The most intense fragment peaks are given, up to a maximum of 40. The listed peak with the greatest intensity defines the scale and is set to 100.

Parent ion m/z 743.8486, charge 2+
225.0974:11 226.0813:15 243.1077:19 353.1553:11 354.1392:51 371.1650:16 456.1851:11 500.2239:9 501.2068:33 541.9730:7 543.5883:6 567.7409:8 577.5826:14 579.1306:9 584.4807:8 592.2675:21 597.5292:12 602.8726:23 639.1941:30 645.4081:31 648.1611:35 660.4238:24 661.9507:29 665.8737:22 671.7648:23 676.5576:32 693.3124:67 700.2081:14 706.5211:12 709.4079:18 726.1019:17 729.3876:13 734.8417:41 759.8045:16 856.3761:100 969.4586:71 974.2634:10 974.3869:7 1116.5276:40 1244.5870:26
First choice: QNQFLYTSENSR
Certainty: very strong, 99%
Other possibilities: n/a
PTMs: none | Calculated monoisotopic mass: 1485.6848 Da | Bond coverage: 6 of 11 | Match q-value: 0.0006 | Order not shown by the fragments: Q1-N2, S8-R12
Labelled peaks: 592.27: y5; 693.31: y6 +T; 856.38: y7 +Y; 969.46: y8 +L; 1116.53: y9 +F; 1244.59: y10 +Q; 243.11: b2 +QN; 371.17: b3 +Q; 225.10: b2-H2O; 226.08: b2-NH3; 353.16: b3-H2O; 354.14: b3-NH3; 500.22: b4-H2O; 501.21: b4-NH3; 734.84: precursor-H2O++

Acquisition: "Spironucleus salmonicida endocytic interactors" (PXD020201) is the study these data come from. Species of origin: Spironucleus salmonicida. Conditions of this sample: extract: native anti-HA co-immunoprecipitation eluate. Protein digestion was performed with trypsin. MS used: Orbitrap Fusion Lumos.